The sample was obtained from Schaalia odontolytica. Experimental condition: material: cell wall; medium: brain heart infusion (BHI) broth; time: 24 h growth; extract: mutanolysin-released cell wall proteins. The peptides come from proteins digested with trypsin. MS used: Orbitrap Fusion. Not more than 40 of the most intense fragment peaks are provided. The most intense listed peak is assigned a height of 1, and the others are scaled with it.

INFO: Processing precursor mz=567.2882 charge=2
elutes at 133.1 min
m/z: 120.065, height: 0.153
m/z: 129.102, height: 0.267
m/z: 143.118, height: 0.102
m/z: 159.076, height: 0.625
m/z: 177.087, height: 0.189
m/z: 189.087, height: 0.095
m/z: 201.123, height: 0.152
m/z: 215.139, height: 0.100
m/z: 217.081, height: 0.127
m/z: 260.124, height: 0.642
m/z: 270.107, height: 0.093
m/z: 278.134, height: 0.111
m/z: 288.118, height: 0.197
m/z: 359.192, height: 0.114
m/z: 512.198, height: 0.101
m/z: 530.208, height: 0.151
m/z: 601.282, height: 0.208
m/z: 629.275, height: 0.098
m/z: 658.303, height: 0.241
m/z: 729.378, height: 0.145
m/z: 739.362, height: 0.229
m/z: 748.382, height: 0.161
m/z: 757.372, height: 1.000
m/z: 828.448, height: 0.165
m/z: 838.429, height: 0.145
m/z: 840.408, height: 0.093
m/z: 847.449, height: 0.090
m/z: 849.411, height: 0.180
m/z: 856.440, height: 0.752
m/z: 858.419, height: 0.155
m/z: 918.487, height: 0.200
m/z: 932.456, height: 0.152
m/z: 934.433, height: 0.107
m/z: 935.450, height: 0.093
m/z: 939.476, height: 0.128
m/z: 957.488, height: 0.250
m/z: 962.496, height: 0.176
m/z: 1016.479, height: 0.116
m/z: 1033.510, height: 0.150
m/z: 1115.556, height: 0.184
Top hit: VKEEDGVVTGT
Certainty: firm, 99%
Modifications: none | Formula: C47H80N12O20 | Intensity explained: 64% | Cleavages seen: 6 of 10 | Precursor neutral mass: 1132.562 Da | Peptide ends: one end was not made by the enzyme | Stretches of unproven order: V1-D5
Peak assignments:
120.065	y1 +T
177.087	y2 +G
278.134	y3 +T
601.282	b5
658.303	b6 +G
757.372	b7 +V
856.440	b8 +V
957.488	b9 +T
159.076	y2-H2O
260.124	y3-H2O
359.192	y4-H2O
1016.479	y10-H2O
739.362	b7-H2O
838.429	b8-H2O
939.476	b9-H2O
729.378	a7
828.448	a8
201.123	internal VT